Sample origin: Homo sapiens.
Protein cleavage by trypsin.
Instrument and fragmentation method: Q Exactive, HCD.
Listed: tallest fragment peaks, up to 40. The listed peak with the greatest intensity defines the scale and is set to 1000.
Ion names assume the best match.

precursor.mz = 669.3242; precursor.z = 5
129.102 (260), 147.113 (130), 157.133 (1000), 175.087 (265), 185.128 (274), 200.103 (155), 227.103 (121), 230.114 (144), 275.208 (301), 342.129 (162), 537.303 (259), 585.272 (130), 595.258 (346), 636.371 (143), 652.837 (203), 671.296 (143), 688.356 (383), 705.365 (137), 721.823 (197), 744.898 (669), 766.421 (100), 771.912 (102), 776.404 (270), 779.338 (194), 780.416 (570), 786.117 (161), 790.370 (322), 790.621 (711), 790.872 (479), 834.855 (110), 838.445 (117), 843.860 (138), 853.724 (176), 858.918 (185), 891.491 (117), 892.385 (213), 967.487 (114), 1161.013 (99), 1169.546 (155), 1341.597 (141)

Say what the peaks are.
y1 +K 147.113 | y2 +K 275.208 | y4 +FD 537.303 | y5 +V 636.371 | y6 +W[Oxidation] 838.445 | y7 +E 967.487 | y9 +SD 1169.546 | y9(2+) 585.272 | y11 +GD 1341.597 | y11(2+) 671.296 | y12(2+) +T 721.823 | y13(2+) +D 779.338 | y14(2+) +E 843.860 | y15(2+) +P 892.385 | y15(3+) 595.258 | y23(3+) 853.724 | b2 +AI 185.128 | b15(2+) 744.898 | b16(2+) +A 780.416 | y1-H2O 129.102 | y14-H2O(2+) 834.855 | b8-H2O 766.421 | a2 157.133 | internal-PE 227.103 | internal-TQ 230.114 | internal-PED 342.129

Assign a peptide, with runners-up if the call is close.
AITQGNKAPARPAPDAPEDTGDSDEW[Oxidation]VFDKK (90%)

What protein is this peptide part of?
Myosin-binding protein C, cardiac-type (MYBPC3, Q14896), residues 686 to 716.

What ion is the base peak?
The peak at m/z 157.133 comes from a2, that is, the first 2 residues (AI), charge 1+, minus CO.

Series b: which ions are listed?
b2, b15 and b16.